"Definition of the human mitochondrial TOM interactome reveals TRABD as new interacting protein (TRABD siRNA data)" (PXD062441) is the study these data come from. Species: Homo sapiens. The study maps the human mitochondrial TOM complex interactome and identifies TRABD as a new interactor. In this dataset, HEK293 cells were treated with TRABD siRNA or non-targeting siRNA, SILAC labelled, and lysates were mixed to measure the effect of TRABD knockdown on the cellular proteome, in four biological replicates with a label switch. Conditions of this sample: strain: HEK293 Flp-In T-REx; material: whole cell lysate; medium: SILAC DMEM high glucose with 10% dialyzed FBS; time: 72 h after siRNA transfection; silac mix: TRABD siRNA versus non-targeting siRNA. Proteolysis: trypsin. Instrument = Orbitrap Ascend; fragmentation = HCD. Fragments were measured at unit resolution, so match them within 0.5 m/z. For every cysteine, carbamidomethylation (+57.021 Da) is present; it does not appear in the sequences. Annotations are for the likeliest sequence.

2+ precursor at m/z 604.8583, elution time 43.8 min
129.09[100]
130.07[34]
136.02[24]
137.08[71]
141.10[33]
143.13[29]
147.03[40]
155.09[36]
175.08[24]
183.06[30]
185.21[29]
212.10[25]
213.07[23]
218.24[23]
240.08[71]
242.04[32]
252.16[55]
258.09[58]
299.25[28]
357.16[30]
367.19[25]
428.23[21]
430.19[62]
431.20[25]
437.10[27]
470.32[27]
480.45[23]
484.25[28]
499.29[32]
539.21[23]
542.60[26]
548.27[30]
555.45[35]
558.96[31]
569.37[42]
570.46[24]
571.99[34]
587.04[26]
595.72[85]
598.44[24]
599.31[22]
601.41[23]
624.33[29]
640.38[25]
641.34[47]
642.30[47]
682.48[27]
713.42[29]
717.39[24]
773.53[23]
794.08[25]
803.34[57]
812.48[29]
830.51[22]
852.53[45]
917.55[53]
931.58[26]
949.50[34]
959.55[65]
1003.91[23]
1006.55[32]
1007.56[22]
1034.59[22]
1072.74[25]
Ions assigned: 595.72 [precursor-H2O^2+], 959.55 [y8], 852.53 [b7], 1006.55 [b9-H2O], 357.16 [y3], 713.42 [y6], 185.21 [y1], 812.48 [y7], 624.33 [b5], 470.32 [y4], 1072.74 [y9], 480.45 [y8^2+]
What it could be: {"K[+8.0142]LFVQDLATR[+10.0083]": 0.99}
Mods: a heavy SILAC label on K1 and a heavy SILAC label on R10
Monoisotopic mass: 1207.7044 Da
Matched intensity: 20%
Cleavages seen: 8 of 9
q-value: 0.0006
Source protein: Kinesin-1 heavy chain (KIF5B, P33176)
Precursor neutral mass: 1207.702 Da
Stretches of unproven order: A8-T9